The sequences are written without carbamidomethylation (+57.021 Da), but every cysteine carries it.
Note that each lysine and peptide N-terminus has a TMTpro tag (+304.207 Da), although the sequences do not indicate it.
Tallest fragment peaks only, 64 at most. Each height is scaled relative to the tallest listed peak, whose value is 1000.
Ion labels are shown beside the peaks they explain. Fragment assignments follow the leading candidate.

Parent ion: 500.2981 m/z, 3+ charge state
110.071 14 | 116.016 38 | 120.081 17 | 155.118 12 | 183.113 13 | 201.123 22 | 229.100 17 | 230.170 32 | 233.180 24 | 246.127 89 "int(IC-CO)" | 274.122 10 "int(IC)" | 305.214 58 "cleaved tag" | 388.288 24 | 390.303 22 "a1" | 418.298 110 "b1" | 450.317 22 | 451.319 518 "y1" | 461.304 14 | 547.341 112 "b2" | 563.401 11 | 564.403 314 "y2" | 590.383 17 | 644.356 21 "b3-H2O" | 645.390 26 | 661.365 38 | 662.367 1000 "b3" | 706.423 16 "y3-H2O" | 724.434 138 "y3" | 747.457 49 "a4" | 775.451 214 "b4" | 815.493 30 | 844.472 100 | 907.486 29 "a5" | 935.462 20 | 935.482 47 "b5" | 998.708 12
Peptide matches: {"LEDICLK": "99%"}
Calculated mass: 1497.8722 Da
Matched intensity: 85%
Bond coverage: 6 of 6
Protein: Calmodulin-regulated spectrin-associated protein 2 (Camsap2, D4AEC2)
Protein positions: 272-278
Neutral mass: 1497.872 Da

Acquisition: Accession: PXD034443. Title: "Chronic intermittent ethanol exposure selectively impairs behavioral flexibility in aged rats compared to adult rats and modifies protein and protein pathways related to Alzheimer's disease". The sample was taken from Rattus norvegicus. Sample conditions: material: hippocampus; time: aged (70 weeks old at start); tmt mix: ethanol gavage and water gavage rats; fraction: 17. Protein digestion was performed with trypsin. Acquisition instrument: Q Exactive HF.